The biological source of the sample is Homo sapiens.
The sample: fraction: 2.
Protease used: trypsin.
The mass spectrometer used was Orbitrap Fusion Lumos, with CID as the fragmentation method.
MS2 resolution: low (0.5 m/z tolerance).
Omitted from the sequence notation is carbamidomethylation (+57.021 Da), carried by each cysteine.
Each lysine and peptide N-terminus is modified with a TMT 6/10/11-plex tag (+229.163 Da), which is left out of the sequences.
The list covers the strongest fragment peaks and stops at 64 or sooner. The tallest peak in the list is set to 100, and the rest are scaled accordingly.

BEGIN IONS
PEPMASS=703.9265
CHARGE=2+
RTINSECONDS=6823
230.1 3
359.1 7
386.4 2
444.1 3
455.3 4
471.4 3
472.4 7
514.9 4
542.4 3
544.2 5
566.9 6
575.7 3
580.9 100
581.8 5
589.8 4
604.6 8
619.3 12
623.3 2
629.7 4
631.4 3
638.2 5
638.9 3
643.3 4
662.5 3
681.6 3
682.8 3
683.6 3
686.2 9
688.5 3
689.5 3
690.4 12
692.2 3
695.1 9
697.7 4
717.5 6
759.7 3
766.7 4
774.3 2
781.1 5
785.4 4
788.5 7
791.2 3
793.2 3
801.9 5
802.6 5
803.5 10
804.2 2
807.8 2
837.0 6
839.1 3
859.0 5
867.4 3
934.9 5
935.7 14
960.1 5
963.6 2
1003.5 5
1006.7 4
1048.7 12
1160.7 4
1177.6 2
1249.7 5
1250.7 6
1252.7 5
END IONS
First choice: ELFALKPM
ID confidence: high, 99%
Modifications: only the fixed ones
Molecular formula: C61[13C]8H113N11[15N]2O15S
Calculated monoisotopic mass: 1405.8409 Da
Explained intensity: 53%
Cleavages seen: 6 of 7
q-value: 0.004
Protein's organism: Homo sapiens
Observed mass: 1405.838 Da
Specificity: one end was not made by the enzyme
Order taken from the database: P7-M8
Peak assignments:
359.1: b1
472.4: b2
580.9: b6(2+)
604.6: y3
619.3: b3
690.4: b4
695.1: precursor-H2O(2+)
717.5: y4
785.4: b5-H2O
788.5: y5
803.5: b5
935.7: y6
1048.7: y7
1160.7: b6